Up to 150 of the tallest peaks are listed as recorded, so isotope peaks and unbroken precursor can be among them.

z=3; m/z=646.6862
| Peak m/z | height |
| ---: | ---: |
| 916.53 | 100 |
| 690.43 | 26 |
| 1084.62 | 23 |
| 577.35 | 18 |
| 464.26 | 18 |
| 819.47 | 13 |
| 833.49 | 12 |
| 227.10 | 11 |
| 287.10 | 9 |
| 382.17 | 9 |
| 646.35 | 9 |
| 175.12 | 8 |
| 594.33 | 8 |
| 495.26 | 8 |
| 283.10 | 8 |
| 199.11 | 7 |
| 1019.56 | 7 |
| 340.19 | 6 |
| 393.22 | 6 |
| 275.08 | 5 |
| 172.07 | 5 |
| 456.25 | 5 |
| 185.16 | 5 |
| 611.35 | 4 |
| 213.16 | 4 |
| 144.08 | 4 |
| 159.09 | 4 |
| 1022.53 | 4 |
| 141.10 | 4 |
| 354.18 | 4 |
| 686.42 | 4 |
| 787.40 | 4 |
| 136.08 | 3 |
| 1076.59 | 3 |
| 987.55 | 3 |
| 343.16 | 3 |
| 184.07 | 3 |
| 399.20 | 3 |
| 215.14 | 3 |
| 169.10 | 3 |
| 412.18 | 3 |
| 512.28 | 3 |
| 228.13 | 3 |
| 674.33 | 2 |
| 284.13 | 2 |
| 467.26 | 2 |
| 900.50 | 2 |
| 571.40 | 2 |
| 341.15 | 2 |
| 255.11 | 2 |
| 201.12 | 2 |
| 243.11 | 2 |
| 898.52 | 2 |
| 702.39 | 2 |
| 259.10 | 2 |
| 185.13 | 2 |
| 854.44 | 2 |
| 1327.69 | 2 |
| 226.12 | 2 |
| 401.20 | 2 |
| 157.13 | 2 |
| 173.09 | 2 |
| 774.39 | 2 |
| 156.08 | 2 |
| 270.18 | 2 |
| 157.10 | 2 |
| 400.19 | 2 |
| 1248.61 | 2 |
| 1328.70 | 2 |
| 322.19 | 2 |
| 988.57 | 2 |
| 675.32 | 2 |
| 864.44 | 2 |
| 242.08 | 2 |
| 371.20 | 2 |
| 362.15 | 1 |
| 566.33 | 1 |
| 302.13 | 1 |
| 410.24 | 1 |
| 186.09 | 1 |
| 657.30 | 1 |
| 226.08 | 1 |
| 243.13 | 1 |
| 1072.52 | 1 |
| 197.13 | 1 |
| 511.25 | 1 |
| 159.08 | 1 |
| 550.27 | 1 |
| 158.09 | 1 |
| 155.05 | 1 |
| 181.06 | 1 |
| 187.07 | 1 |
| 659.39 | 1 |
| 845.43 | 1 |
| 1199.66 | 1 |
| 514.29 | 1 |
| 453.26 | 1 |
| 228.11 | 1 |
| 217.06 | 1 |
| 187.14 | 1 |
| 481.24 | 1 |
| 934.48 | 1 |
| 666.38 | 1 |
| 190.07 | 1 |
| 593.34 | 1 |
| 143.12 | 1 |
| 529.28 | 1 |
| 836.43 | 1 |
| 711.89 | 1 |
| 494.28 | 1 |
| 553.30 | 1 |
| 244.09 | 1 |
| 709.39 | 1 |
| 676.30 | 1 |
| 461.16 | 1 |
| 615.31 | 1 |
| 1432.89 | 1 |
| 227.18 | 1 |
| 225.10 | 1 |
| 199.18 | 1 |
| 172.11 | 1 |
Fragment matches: 175.12: y1, 322.19: y2, 393.22: y3, 464.26: y4, 577.35: y5, 690.43: y6, 819.47: y7, 410.24: y7^2, 916.53: y8, 987.55: y9, 494.28: y9^2, 1084.62: y10, 1327.69: y13, 172.07: b2, 243.11: b3, 399.20: b5, 512.28: b6, 611.35: b7, 854.44: b10, 1022.53: b12, 1248.61: b14, 158.09: y1-NH3, 898.52: y8-H2O, 155.05: b2-NH3, 225.10: b3-H2O, 226.08: b3-NH3, 283.10: b4-NH3, 382.17: b5-NH3, 495.26: b6-NH3, 593.34: b7-H2O, 594.33: b7-NH3, 836.43: b10-H2O, 144.08: a2, 371.20: a5, 141.10: internal PA-CO, 157.10: internal GV, 157.13: internal LA-CO, 159.08: internal AD-CO, 169.10: internal PA, 185.13: internal LA, 185.16: internal VL-CO, 186.09: internal NA, 187.07: internal AD, 199.11: internal PE-CO, 199.18: internal LL-CO, 213.16: internal VL, 215.14: internal EL-CO, 227.10: internal PE, 227.18: internal LL, 228.13: internal AGV, 243.13: internal EL, 244.09: internal GAD, 270.18: internal GVL, 284.13: internal ADP, 340.19: internal PEL, 341.15: internal GADP, 343.16: internal VGAD, 228.11: internal PE iso1, 1328.70: y13 iso1
Ranking:
* GNAGVLVGADPAPELLAAFR - 0.99
Chemical formula: C87H140N24O26; Monoisotopic mass: 1937.0371 Da; Bond coverage: 15 of 19; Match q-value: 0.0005; Source protein: Methionine--tRNA ligase (metG, Q9HYC7); Order not fixed by the main ion series: G1-N2, G4-V5, G8-D10

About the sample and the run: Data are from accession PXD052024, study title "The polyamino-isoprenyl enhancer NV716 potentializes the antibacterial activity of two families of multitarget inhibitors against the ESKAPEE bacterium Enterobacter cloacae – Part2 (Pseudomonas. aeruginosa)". The sample analysed here came from Pseudomonas aeruginosa BWHPSA046. Recorded for this sample: strain: PAO1; material: total cell lysate; extract: streptavidin enrichment of desthiobiotin-clicked proteins. Peptides were produced with trypsin as the protease. Tandem mass spectra were obtained on Q Exactive Plus. Note that fragments of known charge are reported as if singly charged.